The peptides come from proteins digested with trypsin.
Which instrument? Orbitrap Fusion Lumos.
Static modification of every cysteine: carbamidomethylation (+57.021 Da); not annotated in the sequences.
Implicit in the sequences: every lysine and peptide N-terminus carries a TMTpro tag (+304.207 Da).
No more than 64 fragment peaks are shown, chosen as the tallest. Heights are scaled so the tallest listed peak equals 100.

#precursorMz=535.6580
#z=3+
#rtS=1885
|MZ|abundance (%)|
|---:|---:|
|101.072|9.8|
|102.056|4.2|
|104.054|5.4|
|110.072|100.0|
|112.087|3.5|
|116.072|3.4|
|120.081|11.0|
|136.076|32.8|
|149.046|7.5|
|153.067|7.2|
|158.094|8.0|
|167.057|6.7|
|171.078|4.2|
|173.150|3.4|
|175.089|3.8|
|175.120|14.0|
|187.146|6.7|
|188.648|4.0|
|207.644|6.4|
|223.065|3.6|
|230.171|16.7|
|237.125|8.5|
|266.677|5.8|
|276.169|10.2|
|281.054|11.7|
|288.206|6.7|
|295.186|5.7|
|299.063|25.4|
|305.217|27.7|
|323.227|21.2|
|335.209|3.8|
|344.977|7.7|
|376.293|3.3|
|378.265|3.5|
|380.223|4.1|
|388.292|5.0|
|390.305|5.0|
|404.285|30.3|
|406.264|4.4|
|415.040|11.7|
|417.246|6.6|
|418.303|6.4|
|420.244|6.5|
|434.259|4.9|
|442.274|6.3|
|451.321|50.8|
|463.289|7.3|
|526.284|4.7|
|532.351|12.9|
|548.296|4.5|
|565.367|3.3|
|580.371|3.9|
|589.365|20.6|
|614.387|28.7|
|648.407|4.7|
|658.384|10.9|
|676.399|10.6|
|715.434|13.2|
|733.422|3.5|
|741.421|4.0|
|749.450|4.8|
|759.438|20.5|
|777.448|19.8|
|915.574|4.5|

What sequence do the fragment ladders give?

Precursor m/z = 535.6580, charge = 3+, neutral mass = 1603.952 Da.

From the C-terminus, the y series, with water plus one proton (19.018) as its origin:
y1 451.321: +432.303 = K(+304.21)
y2 614.387: +163.066 = Y
y3 715.434: +101.047 = T
From the last y ion up to MH+: 889.53 = a gap, left open

The b series goes from the N-terminus, and its starting value is a proton (1.007):
b1 404.285: +403.278 = V with the terminal +304.21
b3 589.365: +185.080 = a gap that could be A + N, or G + Q
b4 676.399: +87.034 = S
b5 777.448: +101.049 = T

Between the cleavages of b 777.448 and y 715.434, by the precursor mass: 113.08 = L/I

That gives V(185.080 Da)STLTYK; these steps do not settle the rest. L = Leu or Ile.

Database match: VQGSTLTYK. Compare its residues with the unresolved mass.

185.080 Da is QG, whose residues add up to 185.080.
Whole peptide: calculated 1603.943 Da, measured 1603.952.

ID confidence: confident, 99%
Annotated peaks: 101.072 (immonium Q), 136.076 (immonium Y), 305.217 (whole tag), 376.293 (a1), 404.285 (b1), 451.321 (y1), 589.365 (b3), 614.387 (y2), 648.407 (a4), 658.384 (b4-H2O), 676.399 (b4), 715.434 (y3), 749.450 (a5), 759.438 (b5-H2O), 777.448 (b5)